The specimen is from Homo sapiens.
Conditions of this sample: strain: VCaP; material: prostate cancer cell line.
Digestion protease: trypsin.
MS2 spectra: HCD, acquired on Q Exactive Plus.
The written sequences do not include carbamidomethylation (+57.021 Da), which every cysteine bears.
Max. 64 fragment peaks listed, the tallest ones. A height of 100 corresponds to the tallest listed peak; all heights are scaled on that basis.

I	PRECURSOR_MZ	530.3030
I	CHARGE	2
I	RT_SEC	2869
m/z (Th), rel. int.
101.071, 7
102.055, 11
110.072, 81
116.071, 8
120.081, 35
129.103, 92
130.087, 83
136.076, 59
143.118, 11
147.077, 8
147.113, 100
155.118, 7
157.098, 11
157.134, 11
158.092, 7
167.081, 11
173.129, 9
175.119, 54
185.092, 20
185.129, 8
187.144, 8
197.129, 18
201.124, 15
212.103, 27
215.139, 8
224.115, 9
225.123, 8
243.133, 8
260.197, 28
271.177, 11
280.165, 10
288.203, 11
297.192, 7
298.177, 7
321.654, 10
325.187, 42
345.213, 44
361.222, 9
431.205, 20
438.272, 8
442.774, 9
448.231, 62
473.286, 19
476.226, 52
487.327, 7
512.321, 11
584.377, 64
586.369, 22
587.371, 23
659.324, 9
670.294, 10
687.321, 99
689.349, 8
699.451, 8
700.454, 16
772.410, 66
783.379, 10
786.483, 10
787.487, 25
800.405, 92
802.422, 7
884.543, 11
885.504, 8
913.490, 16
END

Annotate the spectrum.
y1+ +K: 147.113
y2+ +I: 260.197
y4+ +NI: 487.327
y5+ +P: 584.377
y6++ +H: 361.222
b2+ +(pyro)-QL: 225.123
b4+ +NH: 476.226
b6+ +PN: 687.321
b7+ +I: 800.405
b8+ +I: 913.490
y1-H2O+: 129.103
y1-NH3+: 130.087
b6-NH3+: 670.294
b7-NH3+: 783.379
a2+: 197.129
a4+: 448.231
a6+: 659.324
a7+: 772.410
internal-PN: 212.103
internal-PNI: 325.187
internal-PNII: 438.272
imm Q: 101.071
imm H: 110.072

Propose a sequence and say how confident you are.
(pyro)-QLNHPNIIK - almost certain

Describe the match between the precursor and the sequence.
Referenced to the computed m/z of 530.3009, the error is +3.9 ppm.

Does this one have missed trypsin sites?
No, none.